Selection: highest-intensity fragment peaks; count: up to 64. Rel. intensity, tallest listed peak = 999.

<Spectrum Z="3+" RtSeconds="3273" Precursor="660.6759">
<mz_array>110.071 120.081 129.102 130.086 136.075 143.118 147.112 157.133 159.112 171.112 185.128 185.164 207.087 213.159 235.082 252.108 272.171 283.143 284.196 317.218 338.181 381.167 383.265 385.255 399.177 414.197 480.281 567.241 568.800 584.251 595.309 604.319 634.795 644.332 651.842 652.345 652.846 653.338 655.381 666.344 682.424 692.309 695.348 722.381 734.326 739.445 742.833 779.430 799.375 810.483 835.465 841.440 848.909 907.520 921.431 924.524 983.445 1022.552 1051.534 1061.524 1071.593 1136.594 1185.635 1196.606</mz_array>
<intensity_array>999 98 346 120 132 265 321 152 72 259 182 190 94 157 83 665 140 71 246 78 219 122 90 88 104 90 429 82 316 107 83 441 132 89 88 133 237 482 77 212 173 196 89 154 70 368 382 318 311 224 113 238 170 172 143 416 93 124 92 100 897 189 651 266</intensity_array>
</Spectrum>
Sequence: AIVVITDGENHEGGAVEAAK
Probability: 0.50
Competing matches: AVIVITDGENHEGGAVEAAK (prob. 0.40)
More than one peptide fits the precursor and some of the fragments.
Measured neutral mass: 1979.006 Da
Assigned peaks for the first candidate: 147.112 is y1, 634.795 is y13++, 692.309 is y14++, 742.833 is y15++, 799.375 is y16++, 848.909 is y17++, 185.128 is b2, 284.196 is b3, 383.265 is b4, 129.102 is y1-H2O, 130.086 is y1-NH3, 734.326 is y15-NH3++, 157.133 is a2, 110.071 is imm(H)

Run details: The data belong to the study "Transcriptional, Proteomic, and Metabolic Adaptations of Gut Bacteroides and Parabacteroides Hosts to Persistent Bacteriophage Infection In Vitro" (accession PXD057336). enzyme=trypsin. Spectra from Orbitrap Exploris 480, fragmentation method HCD.